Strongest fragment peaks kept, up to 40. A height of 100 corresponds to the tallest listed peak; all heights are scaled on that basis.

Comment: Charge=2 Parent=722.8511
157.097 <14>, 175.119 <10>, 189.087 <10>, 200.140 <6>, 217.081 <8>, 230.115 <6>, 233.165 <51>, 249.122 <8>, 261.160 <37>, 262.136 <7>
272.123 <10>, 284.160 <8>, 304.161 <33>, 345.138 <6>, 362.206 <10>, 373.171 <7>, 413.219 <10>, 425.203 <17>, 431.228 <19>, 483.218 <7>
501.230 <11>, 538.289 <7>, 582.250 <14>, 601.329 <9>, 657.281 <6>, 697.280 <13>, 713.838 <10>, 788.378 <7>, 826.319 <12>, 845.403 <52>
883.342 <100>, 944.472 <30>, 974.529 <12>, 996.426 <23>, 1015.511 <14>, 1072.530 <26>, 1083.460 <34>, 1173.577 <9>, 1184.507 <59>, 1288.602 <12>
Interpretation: GVN(+0.98)TGAVGSYIYDK
Reliability: 99%
PTMs: deamidation on N3; Calculated monoisotopic mass: 1443.6882 Da; Precursor error: -0.4 ppm; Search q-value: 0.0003; Protein match: Cysteine-rich protein 2 (CRIP2, Q0VFX8); Position in protein: 187-200; Organism: Bos taurus
Annotation: b2 = 157.10, internal TGA = 230.12, y2 = 262.14, b3 = 272.12, internal N(+0.98)TGA = 345.14, b4 = 373.17, y3 = 425.20, b6-H2O = 483.22, b6 = 501.23, y4 = 538.29, y6 = 788.38, y7 = 845.40, y8 = 944.47, y9 = 1015.51, y10 = 1072.53, y11 = 1173.58, y12 = 1288.60

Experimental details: The sample material stems from Bos taurus. The sample: material: hypothalamic arcuate nucleus. Enzymatic digestion was performed using trypsin. Mass spectrometer: Q Exactive HF. Fragmentation method: HCD.